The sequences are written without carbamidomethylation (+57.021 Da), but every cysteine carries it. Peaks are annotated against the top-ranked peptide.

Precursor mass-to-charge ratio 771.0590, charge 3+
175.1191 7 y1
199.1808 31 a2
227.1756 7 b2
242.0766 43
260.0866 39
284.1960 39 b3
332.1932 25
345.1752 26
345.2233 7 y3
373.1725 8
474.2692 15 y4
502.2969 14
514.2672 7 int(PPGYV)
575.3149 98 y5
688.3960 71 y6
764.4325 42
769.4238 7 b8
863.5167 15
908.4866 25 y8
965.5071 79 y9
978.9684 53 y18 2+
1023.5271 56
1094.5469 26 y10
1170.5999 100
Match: LIGAPPGYVGYEEGGYLTEAVR [0.99]
Molecular formula: C106H159N25O33
Intensity explained: 56%
From protein: Chaperone protein ClpB (clpB, Q88Q71)
Protein's organism: Pseudomonas putida
Measured neutral mass: 2310.155 Da

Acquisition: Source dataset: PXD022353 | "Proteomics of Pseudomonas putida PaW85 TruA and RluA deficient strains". Source organism: Pseudomonas putida KT2440. The sample: strain: PaW85 (KT2440 isogenic); material: whole cells; genotype: wild type; medium: M9 glucose + casamino acids; time: mid-log phase. Proteins were digested with trypsin. Run on LTQ Orbitrap XL.